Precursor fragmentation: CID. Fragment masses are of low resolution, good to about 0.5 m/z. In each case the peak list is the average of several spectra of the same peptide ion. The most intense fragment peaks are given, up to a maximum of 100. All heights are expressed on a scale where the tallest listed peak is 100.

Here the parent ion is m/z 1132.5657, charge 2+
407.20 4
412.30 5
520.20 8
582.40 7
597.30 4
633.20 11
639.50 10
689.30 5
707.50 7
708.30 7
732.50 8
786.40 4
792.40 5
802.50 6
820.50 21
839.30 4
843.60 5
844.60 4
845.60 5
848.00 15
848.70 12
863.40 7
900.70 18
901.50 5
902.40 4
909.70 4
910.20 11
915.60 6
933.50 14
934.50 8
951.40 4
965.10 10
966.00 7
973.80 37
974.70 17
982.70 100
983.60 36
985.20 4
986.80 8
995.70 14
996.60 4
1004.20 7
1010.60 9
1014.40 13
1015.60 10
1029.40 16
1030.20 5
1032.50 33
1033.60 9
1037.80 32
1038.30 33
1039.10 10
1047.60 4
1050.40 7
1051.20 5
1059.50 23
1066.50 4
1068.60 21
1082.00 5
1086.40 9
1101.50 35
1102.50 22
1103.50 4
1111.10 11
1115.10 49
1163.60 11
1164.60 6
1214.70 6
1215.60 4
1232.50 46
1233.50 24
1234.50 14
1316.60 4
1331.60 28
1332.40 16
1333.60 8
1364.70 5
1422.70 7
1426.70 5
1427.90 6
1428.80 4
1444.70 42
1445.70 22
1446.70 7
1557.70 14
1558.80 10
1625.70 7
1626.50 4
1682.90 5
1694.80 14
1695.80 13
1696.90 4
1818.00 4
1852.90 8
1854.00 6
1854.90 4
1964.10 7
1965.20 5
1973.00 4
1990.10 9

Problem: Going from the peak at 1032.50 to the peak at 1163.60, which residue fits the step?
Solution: The two peaks differ by 131.10; this matches methionine (M), residue mass 131.04.

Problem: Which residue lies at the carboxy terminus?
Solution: Lysine (K)

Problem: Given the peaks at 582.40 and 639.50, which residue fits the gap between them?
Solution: Taking the difference yields 57.10, in agreement with glycine (G), residue mass 57.02.

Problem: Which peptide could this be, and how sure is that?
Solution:
1. TAQPGDHILVMSNGGFGGIHQK [99%]

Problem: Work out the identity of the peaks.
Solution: 412.30 -> y3, 582.40 -> y5, 639.50 -> y6, 786.40 -> y7, 1014.40 -> y10, 1101.50 -> y11, 1232.50 -> y12, 1331.60 -> y13, 1444.70 -> y14, 1557.70 -> y15, 1694.80 -> y16, 848.00 -> y16^2, 982.70 -> y19^2, 1082.00 -> y21^2, 820.50 -> b8, 933.50 -> b9, 1032.50 -> b10, 1163.60 -> b11, 1364.70 -> b13, 1625.70 -> b16, 1682.90 -> b17, 1852.90 -> b19, 995.70 -> b20^2, 1059.50 -> b21^2, 1426.70 -> y14-H2O, 689.30 -> b7-H2O, 1973.00 -> b20-NH3, 792.40 -> a8, 934.50 -> b9 M+1, 1015.60 -> y10 M+1, 1033.60 -> b10 M+1, 1102.50 -> y11 M+1, 1164.60 -> b11 M+1, 1233.50 -> y12 M+1, 1332.40 -> y13 M+1, 1445.70 -> y14 M+1, 1558.80 -> y15 M+1, 1626.50 -> b16 M+1, 1695.80 -> y16 M+1, 1854.00 -> b19 M+1

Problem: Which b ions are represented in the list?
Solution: b8, b9, b10, b11, b13, b16, b17, b19, b20 and b21.

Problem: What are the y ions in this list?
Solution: y3, y5, y6, y7, y10, y11, y12, y13, y14, y15, y16, y19 and y21.